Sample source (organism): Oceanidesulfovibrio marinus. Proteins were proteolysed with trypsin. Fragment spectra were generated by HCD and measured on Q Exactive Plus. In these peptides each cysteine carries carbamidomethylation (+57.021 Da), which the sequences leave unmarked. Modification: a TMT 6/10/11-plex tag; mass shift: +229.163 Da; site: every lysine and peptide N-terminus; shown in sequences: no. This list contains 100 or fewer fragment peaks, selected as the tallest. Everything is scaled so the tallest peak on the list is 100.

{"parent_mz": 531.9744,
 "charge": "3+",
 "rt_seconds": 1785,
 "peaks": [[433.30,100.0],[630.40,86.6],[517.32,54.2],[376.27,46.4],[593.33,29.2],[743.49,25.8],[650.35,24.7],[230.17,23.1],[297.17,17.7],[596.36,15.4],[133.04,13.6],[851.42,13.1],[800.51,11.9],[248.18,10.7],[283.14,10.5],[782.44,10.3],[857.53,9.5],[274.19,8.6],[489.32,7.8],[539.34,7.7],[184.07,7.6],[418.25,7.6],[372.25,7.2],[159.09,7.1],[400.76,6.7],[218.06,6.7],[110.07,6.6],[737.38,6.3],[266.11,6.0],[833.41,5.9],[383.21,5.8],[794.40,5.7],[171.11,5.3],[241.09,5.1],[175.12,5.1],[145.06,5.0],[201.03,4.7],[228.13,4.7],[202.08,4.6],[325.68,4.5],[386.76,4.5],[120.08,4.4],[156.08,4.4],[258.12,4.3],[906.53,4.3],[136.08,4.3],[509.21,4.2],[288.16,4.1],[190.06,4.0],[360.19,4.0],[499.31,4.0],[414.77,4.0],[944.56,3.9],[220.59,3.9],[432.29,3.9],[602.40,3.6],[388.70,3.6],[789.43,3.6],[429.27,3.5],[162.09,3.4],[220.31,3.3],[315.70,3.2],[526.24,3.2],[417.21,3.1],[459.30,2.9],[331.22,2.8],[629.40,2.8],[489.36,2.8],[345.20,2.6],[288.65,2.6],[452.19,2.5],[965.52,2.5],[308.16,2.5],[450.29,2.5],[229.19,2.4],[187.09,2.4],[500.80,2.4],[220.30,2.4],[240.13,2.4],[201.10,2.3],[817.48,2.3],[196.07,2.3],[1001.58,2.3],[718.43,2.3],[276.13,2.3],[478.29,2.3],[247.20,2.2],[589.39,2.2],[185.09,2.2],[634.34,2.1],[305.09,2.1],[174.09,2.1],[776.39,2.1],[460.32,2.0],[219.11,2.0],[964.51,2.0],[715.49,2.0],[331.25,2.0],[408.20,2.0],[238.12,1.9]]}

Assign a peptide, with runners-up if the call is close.
TSVILGGSGCGK
Match probability: 99%
Runners-up: nothing close

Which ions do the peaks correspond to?
133.04 -> immonium C(cam), 145.06 -> int. GS, 171.11 -> int. LG, 184.07 -> int. GGS-H2O, 190.06 -> int. GC-CO, 202.08 -> int. GGS, 218.06 -> int. GC, 228.13 -> int. LGG, 230.17 -> whole tag, 288.65 -> y3-NH3++, 297.17 -> y3++, 305.09 -> int. SGC, 325.68 -> y4++, 331.22 -> b1, 360.19 -> y5-H2O++, 376.27 -> y1, 388.70 -> y6-H2O++, 417.21 -> y7-H2O++, 418.25 -> b2, 433.30 -> y2, 489.32 -> a3, 499.31 -> b3-H2O, 517.32 -> b3, 593.33 -> y3, 602.40 -> a4, 630.40 -> b4, 650.35 -> y4, 715.49 -> a5, 737.38 -> y5, 743.49 -> b5, 776.39 -> y6-H2O, 794.40 -> y6, 800.51 -> b6, 833.41 -> y7-H2O, 851.42 -> y7, 857.53 -> b7, 944.56 -> b8, 964.51 -> y8, 1001.58 -> b9